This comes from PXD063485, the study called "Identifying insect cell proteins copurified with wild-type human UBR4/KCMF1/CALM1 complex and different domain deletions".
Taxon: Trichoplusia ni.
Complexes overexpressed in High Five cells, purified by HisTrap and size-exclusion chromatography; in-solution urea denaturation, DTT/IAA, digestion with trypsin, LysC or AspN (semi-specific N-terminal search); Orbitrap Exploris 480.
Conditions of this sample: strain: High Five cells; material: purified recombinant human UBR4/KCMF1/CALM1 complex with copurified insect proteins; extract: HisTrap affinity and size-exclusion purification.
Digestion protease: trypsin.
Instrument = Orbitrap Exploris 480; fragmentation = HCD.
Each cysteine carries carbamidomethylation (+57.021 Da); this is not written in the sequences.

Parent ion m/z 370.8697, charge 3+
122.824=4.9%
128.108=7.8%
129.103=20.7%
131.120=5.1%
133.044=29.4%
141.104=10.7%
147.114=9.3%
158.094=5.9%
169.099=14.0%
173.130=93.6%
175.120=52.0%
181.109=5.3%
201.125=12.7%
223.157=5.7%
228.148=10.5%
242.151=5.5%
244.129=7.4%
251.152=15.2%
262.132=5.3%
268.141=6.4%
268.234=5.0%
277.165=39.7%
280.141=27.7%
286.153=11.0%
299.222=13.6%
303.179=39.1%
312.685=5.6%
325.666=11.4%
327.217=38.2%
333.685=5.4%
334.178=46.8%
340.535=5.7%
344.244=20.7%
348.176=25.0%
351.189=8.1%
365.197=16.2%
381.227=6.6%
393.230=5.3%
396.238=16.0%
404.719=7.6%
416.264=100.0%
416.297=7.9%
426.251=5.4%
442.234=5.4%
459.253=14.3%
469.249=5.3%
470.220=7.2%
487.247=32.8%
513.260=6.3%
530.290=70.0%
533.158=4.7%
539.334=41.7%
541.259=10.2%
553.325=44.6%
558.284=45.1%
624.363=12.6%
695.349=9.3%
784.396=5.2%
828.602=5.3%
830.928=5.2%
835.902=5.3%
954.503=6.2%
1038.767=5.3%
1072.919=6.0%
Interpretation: RAVCAHLQR (prob. 99%)
Modifications: only the fixed ones | Monoisotopic mass: 1109.5876 Da | Precursor mass error: -0.3 ppm | Share of listed intensity explained: 60% | Bond coverage: 8 of 8 | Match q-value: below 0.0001 | Source protein: E3 ubiquitin-protein ligase TRIM33 (LOC113500246, A0A7E5W7Z8) | Position in protein: 409-417 | Taxon: Trichoplusia ni
Identified fragments: imm(C(cam)) (133.044), y1-NH3 (158.094), y1 (175.120), HL-CO internal (223.157), b2 (228.148), LQ internal (242.151), b4^2 (244.129), HL internal (251.152), y4^2 (277.165), y2-NH3 (286.153), a3 (299.222), y2 (303.179), y5^2 (312.685), b3 (327.217), b6^2 (348.176), parent-NH3^3 (365.197), b7^2 (404.719), y3 (416.264), y7^2 (442.234), a4 (459.253), b4-NH3 (470.220), b4 (487.247), a5 (530.290), b5-NH3 (541.259), y4 (553.325), b5 (558.284), y5 (624.363), b6 (695.349), y6 (784.396), y8 (954.503)